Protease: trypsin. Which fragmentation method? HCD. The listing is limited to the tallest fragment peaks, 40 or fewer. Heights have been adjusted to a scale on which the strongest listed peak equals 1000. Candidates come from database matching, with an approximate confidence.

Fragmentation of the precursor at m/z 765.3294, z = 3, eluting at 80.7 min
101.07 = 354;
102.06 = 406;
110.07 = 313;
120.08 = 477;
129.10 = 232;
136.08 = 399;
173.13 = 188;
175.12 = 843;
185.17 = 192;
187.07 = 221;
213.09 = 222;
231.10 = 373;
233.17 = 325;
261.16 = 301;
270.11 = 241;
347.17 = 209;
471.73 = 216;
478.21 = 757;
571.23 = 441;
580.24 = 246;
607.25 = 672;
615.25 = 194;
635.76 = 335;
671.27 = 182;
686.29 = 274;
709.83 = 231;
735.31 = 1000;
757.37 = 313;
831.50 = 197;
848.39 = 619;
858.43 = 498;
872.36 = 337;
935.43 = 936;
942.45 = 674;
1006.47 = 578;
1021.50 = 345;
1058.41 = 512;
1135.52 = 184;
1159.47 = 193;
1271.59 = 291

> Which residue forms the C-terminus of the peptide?
Arginine, symbol R.

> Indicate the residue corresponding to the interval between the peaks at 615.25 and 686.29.
The spacing of 71.04 matches alanine (A), whose residue mass is 71.04.

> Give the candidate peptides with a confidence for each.
SNFHEAGEGETEASLQEGMDR (near certain, 99%)

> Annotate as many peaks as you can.
101.07 -> immonium Q | 102.06 -> immonium E | 110.07 -> immonium H | 120.08 -> immonium F | 175.12 -> y1 | 187.07 -> int(GE) | 231.10 -> y4-17^2 | 478.21 -> y4 | 571.23 -> b11-18^2 | 580.24 -> b11^2 | 607.25 -> y5 | 615.25 -> b5 | 635.76 -> b12-18^2 | 671.27 -> b13-18^2 | 686.29 -> b6 | 735.31 -> y6 | 848.39 -> y7 | 872.36 -> b8 | 935.43 -> y8 | 1006.47 -> y9 | 1058.41 -> b10 | 1135.52 -> y10 | 1159.47 -> b11

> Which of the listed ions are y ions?
y1, y4, y5, y6, y7, y8, y9 and y10.

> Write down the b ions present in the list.
b5, b6, b8, b10 and b11.

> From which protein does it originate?
Hyaluronan synthase 3 (HAS3, O00219), residues 153 to 173.

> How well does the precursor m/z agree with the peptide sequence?
Using the theoretical m/z of 765.3257, one obtains an error of +4.8 ppm.